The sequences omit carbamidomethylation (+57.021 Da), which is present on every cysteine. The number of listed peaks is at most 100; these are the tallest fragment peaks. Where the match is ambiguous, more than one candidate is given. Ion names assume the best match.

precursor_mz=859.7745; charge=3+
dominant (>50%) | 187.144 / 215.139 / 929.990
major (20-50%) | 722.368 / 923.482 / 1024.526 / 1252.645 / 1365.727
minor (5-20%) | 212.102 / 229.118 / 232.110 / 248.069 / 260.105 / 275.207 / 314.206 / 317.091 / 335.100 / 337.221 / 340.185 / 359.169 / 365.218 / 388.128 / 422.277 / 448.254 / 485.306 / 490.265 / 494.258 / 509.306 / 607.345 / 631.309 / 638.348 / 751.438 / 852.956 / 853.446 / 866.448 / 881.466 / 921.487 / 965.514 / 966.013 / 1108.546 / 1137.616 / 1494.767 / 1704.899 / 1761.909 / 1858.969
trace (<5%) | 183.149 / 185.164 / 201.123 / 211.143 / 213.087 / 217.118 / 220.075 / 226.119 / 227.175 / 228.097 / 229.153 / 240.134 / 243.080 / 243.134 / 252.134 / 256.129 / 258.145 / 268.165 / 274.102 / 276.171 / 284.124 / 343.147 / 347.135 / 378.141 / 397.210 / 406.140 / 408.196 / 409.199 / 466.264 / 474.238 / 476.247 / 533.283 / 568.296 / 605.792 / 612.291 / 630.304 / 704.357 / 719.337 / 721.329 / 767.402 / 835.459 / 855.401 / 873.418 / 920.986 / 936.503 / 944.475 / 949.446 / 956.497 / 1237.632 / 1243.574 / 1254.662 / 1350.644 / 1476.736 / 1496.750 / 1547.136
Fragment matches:
| m/z | ion |
|---|---|
| 183.149 | int PL-CO |
| 187.144 | a2 |
| 201.123 | int LD-CO |
| 211.143 | int PL |
| 215.139 | b2 |
| 220.075 | int CS-CO |
| 226.119 | int APG |
| 229.118 | int LD |
| 232.110 | int VC-CO |
| 243.134 | int LE |
| 248.069 | int CS |
| 252.134 | int PGP |
| 256.129 | int SAP |
| 260.105 | int VC |
| 268.165 | int GPL |
| 274.102 | int TGD |
| 275.207 | y2 |
| 276.171 | int FK |
| 314.206 | b3 |
| 317.091 | int CSS-H2O |
| 335.100 | int CSS |
| 340.185 | int PLE |
| 347.135 | int VCS |
| 365.218 | int PGPL |
| 397.210 | int GPLE |
| 406.140 | int CSSA |
| 422.277 | y3 |
| 474.238 | b4 |
| 494.258 | int PGPLE |
| 509.306 | y4 |
| 568.296 | int PLELD |
| 607.345 | int PGPLEL |
| 638.348 | y5 |
| 719.337 | b7 |
| 751.438 | y6 |
| 852.956 | y15^2+ |
| 855.401 | b9-H2O |
| 866.448 | y7 |
| 873.418 | b9 |
| 881.466 | y16^2+ |
| 920.986 | y17-H2O^2+ |
| 921.487 | y17-NH3^2+ |
| 923.482 | y8 |
| 929.990 | y17^2+ |
| 956.497 | y18-H2O^2+ |
| 965.514 | y18^2+ |
| 966.013 | y18^2+ M+1 |
| 1024.526 | y9 |
| 1137.616 | y10 |
| 1252.645 | y11 |
| 1365.727 | y12 |
| 1476.736 | y13-H2O |
| 1494.767 | y13 |
| 1704.899 | y15 |
| 1761.909 | y16 |
| 1858.969 | y17 |
Likeliest peptide: TLVCSSAPGPLELDLTGDLESFKK
ID confidence: 99%
Mods: only the fixed ones; Theoretical neutral mass: 2576.3044 Da; Precursor error: -1.0 ppm; Share of listed intensity explained: 79%; From protein: Rho GDP-dissociation inhibitor 1 (ARHGDIA, P52565); Observed mass: 2576.302 Da

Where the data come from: Derived from Homo sapiens. Recorded for this sample: clinical group: rheumatoid arthritis; material: CD14+ monocytes; treatment: tocilizumab; time: 4 months; method: LC-MS/MS Q Exactive. Tandem mass spectra were obtained by HCD.